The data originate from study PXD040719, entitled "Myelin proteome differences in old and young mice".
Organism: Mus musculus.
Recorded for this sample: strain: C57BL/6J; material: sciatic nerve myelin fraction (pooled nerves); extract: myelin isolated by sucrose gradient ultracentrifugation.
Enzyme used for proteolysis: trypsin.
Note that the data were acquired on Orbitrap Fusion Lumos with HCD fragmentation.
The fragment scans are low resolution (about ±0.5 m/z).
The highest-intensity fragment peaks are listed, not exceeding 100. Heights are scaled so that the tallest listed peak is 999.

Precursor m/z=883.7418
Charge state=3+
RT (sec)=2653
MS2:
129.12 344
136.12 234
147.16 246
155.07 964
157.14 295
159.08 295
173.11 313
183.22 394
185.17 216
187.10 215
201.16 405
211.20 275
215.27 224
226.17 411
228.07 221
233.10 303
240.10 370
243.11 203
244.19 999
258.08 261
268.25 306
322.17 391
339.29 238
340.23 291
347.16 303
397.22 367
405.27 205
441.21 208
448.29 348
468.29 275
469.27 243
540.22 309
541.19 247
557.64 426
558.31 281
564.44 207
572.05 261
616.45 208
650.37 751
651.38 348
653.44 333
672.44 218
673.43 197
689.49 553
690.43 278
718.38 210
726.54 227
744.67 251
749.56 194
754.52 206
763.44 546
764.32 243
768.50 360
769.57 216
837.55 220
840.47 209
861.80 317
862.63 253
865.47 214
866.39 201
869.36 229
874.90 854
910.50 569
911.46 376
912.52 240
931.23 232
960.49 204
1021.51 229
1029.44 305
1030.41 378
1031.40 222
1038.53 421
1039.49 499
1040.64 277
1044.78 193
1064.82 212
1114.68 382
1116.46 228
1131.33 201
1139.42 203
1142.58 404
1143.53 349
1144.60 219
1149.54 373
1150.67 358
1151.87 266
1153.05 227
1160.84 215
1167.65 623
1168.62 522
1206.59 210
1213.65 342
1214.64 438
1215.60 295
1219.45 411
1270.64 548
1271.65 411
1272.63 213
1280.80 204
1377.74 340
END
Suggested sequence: AIHM(ox)ALDCCGIAGPLEQFISDTCPK (99%)
Modified residues: oxidation on M4 | Formula: C113H181N29O36S4 | Monoisotopic mass: 2648.2107 Da | Matched intensity: 33% | Bonds covered: 15 of 24 | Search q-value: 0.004 | Precursor neutral mass: 2648.204 Da | Order not shown by the fragments: A1-I2, M4-A5, C8-G13, P14-L15, S20-D21
Ion assignments:
y1-H2O	129.12
y1	147.16
a2	157.14
b2	185.17
y2-H2O	226.17
y2	244.19
b3	322.17
y3	347.16
y4	448.29
b5	540.22
y6	650.37
y6 M+1	651.38
b6	653.44
y12^2	689.49
y7	763.44
y7 M+1	764.32
b7	768.50
b7 M+1	769.57
y8	910.50
y8 M+1	911.46
y9-NH3	1021.51
y9	1038.53
y10	1167.65
y10 M+1	1168.62
y11 or y24-H2O^2	1280.80
y12	1377.74